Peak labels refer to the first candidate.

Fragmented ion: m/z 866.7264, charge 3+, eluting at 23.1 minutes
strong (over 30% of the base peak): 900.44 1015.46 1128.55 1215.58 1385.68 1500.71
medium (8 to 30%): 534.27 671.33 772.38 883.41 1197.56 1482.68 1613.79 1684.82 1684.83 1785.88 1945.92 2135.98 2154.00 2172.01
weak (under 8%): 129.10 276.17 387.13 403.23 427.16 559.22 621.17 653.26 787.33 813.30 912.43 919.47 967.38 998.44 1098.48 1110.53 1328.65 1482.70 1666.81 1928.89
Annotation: 403.23 [y3], 534.27 [y4], 671.33 [y5], 772.38 [y6], 900.44 [y7], 1015.46 [y8], 1128.55 [y9], 1215.58 [y10], 1328.65 [y11], 1385.68 [y12], 1500.71 [y13], 1613.79 [y14], 1684.83 [y15], 1785.88 [y16], 1945.92 [y17], 2172.01 [y19], 276.17 [b2], 427.16 [b3], 653.26 [b5], 883.41 [y7-NH3], 998.44 [y8-NH3], 1110.53 [y9-H2O], 1197.56 [y10-H2O], 1482.70 [y13-H2O], 1666.81 [y15-H2O], 1928.89 [y17-NH3], 2154.00 [y19-H2O], 387.13 [int PEC[+57.0215]], 559.22 [int PEC[+57.0215]TA]
Top hit: FKC[+47.9847]PEC[+57.0215]TAIDGLSLDQTHMVER
Estimated probability: 0.85
Mods: trioxidation on C3 and carbamidomethylation on C6; Explained intensity: 91%; From protein: Exostosin-2 (EXT2, Q93063); Measured neutral mass: 2597.157 Da

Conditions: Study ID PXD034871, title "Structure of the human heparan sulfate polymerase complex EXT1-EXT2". Biological source: Homo sapiens. The sample: strain: FreeStyle 293-F; material: purified recombinant protein complex (EXT1-EXT2); genotype: co-expression of N-terminally truncated EXT1 and EXT2 (His-tagged, secreted); extract: in-gel trypsin digest. For digestion, trypsin was used. Spectra from Q Exactive.